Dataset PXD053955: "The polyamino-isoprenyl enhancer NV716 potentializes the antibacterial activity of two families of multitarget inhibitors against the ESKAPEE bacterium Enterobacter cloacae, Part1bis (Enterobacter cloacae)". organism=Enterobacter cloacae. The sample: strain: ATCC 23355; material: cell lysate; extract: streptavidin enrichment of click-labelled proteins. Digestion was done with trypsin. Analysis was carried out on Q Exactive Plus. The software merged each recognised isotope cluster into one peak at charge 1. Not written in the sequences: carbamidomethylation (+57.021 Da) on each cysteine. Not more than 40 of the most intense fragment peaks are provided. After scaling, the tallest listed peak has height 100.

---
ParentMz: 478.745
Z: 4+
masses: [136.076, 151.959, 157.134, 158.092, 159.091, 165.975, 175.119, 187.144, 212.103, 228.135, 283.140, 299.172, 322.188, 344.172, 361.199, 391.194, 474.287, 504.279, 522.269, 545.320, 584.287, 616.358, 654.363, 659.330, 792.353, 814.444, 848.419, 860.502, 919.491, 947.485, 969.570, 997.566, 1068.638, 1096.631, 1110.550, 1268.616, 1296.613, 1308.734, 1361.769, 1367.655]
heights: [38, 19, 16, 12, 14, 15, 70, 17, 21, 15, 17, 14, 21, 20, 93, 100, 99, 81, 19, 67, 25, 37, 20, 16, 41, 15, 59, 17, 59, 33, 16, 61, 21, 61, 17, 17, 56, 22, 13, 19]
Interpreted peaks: 175.119: y1 +R; 361.199: y2 +W; 474.287: y3 +L; 545.320: y4 +A; 616.358: y5 +A; 228.135: b2 +IN; 299.172: b3 +A; 848.419: b8; 947.485: b9 +V; 1110.550: b10 +Y; 584.287: b11^2+ +G; 1296.613: b12 +E; 1367.655: b13 +A; 158.092: y1-NH3; 344.172: y2-NH3; 919.491: a9; 1268.616: a12; 136.076: immonium Y; 159.091: immonium W
Candidate: INAFHAHGVYGEAALWR, 99%
Mods: none
Calculated mass: 1910.9540 Da
Backbone bonds with an ion: 11 of 16
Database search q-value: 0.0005
Organism: Enterobacter cloacae
Observed mass: 1910.951 Da
Order not shown by the fragments: I1-N2, F4-G8